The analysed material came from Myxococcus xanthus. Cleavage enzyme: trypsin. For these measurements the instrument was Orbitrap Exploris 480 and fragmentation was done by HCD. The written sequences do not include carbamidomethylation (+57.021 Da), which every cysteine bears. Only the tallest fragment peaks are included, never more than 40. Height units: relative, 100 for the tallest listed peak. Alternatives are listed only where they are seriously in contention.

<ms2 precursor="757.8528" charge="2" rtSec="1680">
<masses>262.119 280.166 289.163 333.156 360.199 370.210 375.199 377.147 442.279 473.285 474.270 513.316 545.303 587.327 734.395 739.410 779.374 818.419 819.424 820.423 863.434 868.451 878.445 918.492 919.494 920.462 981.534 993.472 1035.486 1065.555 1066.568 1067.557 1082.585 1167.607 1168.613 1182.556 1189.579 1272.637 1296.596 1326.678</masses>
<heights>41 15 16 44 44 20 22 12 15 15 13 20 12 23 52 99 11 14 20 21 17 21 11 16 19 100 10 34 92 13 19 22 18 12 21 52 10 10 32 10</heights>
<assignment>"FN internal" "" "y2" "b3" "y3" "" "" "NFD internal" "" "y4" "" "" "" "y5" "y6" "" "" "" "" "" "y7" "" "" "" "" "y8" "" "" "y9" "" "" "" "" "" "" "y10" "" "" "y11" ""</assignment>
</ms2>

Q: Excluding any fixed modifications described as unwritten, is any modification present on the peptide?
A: No, none to report.

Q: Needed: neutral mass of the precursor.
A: 1513.691 Da. Working: subtract the proton mass 1.00728 from the m/z, then multiply by 2.

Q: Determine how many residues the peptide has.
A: Residue count: 13.

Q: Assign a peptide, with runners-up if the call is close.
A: AFNFDGEFNIANR, firm
Looks chimeric with: KFESGMVVDPVTIEPEAPLGR, charge 3, m/z 757.73; its peaks: y4 442.279, y5 513.316, y7 739.410, b7 779.374, y8 868.451, b8 878.445, y9 981.534, b9 993.472, y10 1082.585